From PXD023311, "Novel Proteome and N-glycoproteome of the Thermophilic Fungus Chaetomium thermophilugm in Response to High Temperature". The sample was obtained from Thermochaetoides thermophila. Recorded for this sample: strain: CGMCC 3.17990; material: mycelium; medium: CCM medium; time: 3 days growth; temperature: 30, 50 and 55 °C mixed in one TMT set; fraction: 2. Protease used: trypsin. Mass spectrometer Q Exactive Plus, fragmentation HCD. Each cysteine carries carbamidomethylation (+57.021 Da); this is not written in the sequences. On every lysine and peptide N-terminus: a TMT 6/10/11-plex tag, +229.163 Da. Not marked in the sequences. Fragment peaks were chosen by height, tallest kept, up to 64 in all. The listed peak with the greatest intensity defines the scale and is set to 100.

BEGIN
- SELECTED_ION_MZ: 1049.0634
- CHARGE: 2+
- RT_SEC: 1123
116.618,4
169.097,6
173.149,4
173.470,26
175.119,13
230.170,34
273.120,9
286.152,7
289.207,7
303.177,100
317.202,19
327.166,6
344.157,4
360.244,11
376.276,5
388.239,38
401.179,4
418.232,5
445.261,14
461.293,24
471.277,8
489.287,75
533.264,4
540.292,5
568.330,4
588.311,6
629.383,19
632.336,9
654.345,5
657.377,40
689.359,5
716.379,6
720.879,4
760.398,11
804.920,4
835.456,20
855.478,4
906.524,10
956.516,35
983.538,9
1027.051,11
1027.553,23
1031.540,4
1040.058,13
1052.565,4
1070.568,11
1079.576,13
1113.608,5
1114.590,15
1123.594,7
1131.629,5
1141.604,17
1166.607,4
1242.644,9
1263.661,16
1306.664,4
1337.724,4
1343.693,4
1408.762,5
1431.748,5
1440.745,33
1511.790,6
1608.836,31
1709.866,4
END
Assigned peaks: y_1 +R (175.119); y_2 +Q (303.177); y_5 +GID (588.311); y_6 +T (689.359); y_7 +A (760.398); y_9 +PV (956.516); y_10 +A (1027.553); y_11 +S (1114.590); y_12 +Q (1242.644); y_13 +T (1343.693); y_14 +P (1440.745); y_14²⁺ (720.879); y_15 +A (1511.790); y_16 +P (1608.836); y_16²⁺ (804.920); b_1 +S (317.202); b_2 +A (388.239); b_3 +T (489.287); b_5 +PA (657.377); b_7 +PT (855.478); b_8 +Q (983.538); b_9 +S (1070.568); b_10 +A (1141.604); b_12 +PV (1337.724); b_13 +A (1408.762); y_2-NH3 (286.152); y_3-NH3 (401.179); b_3-H2O (471.277); b_4-H2O (568.330); b_9-H2O (1052.565); b_10-H2O (1123.594); a_1 (289.207); a_2 (360.244); a_3 (461.293); a_5 (629.383); a_10 (1113.608); parent-H2O²⁺ (1040.058); int. PA (169.097); int. PTQ (327.166); cleaved tag (230.170)
Peptide call: SATPAPTQSAPVATGIDQR
ID confidence: 99%
Modifications: only the fixed ones
Calculated mass: 2096.1065 Da
Matched intensity: 78%
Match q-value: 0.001
Species: Chaetomium thermophilum
Observed mass: 2096.112 Da
Stretches of unproven order: P11-V12, G15-D17